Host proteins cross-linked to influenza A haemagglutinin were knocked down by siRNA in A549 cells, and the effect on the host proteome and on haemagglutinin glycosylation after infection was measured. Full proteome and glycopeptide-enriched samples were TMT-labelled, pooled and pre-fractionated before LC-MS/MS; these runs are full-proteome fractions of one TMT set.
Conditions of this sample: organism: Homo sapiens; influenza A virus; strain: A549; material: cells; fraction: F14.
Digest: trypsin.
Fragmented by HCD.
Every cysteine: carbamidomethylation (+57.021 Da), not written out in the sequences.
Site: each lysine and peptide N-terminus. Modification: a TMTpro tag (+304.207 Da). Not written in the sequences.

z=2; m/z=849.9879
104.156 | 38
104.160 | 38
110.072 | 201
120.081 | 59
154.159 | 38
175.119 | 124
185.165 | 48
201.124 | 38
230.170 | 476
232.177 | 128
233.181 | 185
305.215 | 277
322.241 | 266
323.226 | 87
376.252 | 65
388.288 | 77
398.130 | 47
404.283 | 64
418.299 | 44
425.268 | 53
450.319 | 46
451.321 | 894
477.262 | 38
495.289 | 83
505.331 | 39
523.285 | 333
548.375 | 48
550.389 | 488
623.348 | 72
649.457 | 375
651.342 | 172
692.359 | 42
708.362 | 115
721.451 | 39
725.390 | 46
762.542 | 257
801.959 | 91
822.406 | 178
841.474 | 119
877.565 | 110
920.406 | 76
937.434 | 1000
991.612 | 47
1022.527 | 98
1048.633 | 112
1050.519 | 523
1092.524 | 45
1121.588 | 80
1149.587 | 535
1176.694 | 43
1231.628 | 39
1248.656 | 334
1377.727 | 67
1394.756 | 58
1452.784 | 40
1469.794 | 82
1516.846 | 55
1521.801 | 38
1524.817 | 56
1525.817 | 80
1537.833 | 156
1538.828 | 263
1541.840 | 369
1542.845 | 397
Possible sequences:
- W(diox)QGNDIVVK (0.90)
Mods: dioxidation on W1
Theoretical neutral mass: 1697.9598 Da
Error: +0.9 ppm
Matched intensity: 60%
Cleavages seen: 8 of 8
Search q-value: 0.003
Protein: Scaffold protein ILK (ILK, Q13418)
Order not shown by the fragments: none
Ion assignments:
451.321,y1
550.389,y2
649.457,y3
762.542,y4
877.565,y5
991.612,y6
1048.633,y7
1176.694,y8
523.285,b1
651.342,b2
708.362,b3
822.406,b4
937.434,b5
1050.519,b6
1149.587,b7
1248.656,b8
920.406,b5-NH3
1231.628,b8-NH3
495.289,a1
623.348,a2
1022.527,a6
1121.588,a7
841.474,precursor-NH3++
305.215,cleaved tag